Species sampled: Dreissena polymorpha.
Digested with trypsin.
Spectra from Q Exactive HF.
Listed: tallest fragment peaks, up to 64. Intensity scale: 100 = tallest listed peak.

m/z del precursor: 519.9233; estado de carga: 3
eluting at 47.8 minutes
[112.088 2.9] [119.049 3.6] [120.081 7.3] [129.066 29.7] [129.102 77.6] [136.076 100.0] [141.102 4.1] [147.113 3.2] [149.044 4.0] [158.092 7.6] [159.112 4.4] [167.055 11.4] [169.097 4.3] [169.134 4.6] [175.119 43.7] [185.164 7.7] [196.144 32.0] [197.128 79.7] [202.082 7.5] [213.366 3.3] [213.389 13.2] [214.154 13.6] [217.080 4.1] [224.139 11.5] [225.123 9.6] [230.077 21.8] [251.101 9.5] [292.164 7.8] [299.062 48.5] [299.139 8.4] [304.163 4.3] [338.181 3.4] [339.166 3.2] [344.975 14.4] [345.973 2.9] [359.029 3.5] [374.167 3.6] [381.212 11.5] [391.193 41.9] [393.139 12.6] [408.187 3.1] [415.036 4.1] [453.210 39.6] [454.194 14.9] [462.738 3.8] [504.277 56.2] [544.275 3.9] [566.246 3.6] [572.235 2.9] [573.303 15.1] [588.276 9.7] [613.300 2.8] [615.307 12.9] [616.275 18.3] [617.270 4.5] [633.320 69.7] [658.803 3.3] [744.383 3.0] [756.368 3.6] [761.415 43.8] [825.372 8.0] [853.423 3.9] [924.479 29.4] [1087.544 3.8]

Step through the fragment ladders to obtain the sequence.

The precursor, m/z 519.9233 with charge state 3+, has neutral mass 1556.748 Da.

With water plus a proton (19.018) as the starting point, the y ladder from the C-terminus reads:
y1 175.119: +156.101 = R
y2 304.163: +129.044 = E
y3 391.193: +87.030 = S
y4 504.277: +113.084 = L/I
y5 633.320: +129.043 = E
y6 761.415: +128.095 = K
y7 924.479: +163.064 = Y
y8 1087.544: +163.065 = Y
Last y ion to MH+: 470.21 = unidentified residues

Partial sequence: <470.21>YYKELSER. L stands for leucine or isoleucine, which have the same mass.

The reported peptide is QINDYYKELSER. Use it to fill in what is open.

470.21 Da is QIND, whose residues add up to 470.213.
Calculated mass 1556.747 Da; observed 1556.748 Da.

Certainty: firm
Interpreted peaks:
175.119: y1
304.163: y2
391.193: y3
504.277: y4
633.320: y5
761.415: y6
381.212: y6 2+
924.479: y7
462.738: y7 2+
1087.544: y8
544.275: y8 2+
658.803: y10 2+
158.092: y1-NH3
374.167: y3-NH3
615.307: y5-H2O
744.383: y6-NH3
224.139: b2-H2O
225.123: b2-NH3
338.181: b3-H2O
339.166: b3-NH3
453.210: b4-H2O
454.194: b4-NH3
616.275: b5-H2O
214.154: a2
202.082: internal ND-CO
217.080: internal SE
230.077: internal ND
292.164: internal YK
393.139: internal NDY
112.088: immonium R-NH3
136.076: immonium Y